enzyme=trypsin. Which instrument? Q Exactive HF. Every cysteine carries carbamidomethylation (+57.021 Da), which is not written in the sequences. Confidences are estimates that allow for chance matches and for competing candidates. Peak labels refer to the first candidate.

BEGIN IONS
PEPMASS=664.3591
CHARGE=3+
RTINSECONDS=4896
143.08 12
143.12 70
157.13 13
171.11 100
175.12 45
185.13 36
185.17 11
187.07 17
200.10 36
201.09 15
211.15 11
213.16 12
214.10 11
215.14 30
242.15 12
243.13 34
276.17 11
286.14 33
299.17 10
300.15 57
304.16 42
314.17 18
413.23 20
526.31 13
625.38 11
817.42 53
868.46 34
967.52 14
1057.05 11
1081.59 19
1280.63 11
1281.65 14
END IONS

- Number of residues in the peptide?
  It contains 19 residues.

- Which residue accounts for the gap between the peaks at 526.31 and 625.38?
  The step is 99.07; valine (V) has residue mass 99.07 and matches it.

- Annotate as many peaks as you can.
    175.12 y1
  276.17 y2
  413.23 y3
  526.31 y4
  625.38 y5
  868.46 y7
  967.52 y8
  1081.59 y9
  171.11 b2
  300.15 b3
  143.12 a2
  185.17 int LV-CO
  200.10 int AQ
  201.09 int AE
  213.16 int LV
  215.14 int EL-CO
  243.13 int EL
  299.17 int VAQ
  314.17 int AEL

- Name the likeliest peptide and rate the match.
  - VAELVAQAGANVNEVLHTR - very strong, 99%

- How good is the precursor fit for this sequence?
  With a calculated m/z of 664.3605, the error comes to -2.1 ppm.